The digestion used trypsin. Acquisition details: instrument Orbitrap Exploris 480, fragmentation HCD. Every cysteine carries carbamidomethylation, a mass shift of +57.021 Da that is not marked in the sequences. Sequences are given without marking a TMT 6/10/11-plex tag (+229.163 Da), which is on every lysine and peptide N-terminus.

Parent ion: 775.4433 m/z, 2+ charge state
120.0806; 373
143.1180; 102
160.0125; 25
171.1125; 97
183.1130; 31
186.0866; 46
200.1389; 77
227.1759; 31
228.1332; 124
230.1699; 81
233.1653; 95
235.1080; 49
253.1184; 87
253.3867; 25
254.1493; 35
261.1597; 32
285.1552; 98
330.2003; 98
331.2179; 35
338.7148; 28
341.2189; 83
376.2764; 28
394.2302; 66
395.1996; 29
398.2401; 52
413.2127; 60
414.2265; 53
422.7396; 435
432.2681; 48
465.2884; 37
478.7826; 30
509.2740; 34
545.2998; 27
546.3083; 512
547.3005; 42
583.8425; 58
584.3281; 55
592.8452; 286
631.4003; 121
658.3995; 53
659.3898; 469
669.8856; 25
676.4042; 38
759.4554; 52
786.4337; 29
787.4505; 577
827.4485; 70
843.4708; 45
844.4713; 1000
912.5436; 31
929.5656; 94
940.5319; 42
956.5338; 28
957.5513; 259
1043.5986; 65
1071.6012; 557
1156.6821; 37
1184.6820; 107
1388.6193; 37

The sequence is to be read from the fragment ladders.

The precursor at m/z 775.4433, charge 2+, has a neutral mass of 1548.872 Da.

We read the b series from the N-terminus, starting from a proton (1.007):
b1 331.2179: +330.2106 = T with the terminal +229.16
b2 432.2681: +101.0502 = T
b3 546.3083: +114.0402 = N
b4 659.3898: +113.0815 = L/I
b5 787.4505: +128.0607 = Q
b6 844.4713: +57.0208 = G
b7 957.5513: +113.0800 = L/I
b8 1071.6012: +114.0499 = N
b9 1184.6820: +113.0808 = L/I
MH+ - H2O - last b ion: 347.19 = an unassigned stretch

Reading, N- to C-terminus: TTNLQGLNL(347.19 Da) (unresolved stretches are given as masses). L is written for L/I.

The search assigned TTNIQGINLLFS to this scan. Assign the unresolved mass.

LFS weighs 347.185, for the gap of 347.19.
Its calculated mass is 1548.871 Da, and the precursor gives 1548.872.

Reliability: very high
What each peak is: F immonium (120.08), internal GI-CO (143.12), internal GI (171.11), internal QG (186.09), internal NI-CO (200.14), internal LL (227.18), internal NI (228.13), tag ion (230.17), internal LF-CO (233.17), y2-H2O+ (235.11), y2+ (253.12), internal LF (261.16), internal GIN (285.16), b1+ (331.22), internal INL (341.22), internal GINL (398.24), internal NIQG (413.21), b2+ (432.27), b3+ (546.31), a4+ (631.40), b4+ (659.39), a5+ (759.46), b5+ (787.45), b6-NH3+ (827.45), b6+ (844.47), a7+ (929.57), b7-NH3+ (940.53), b7+ (957.55), a8+ (1043.60), b8+ (1071.60), a9+ (1156.68), b9+ (1184.68)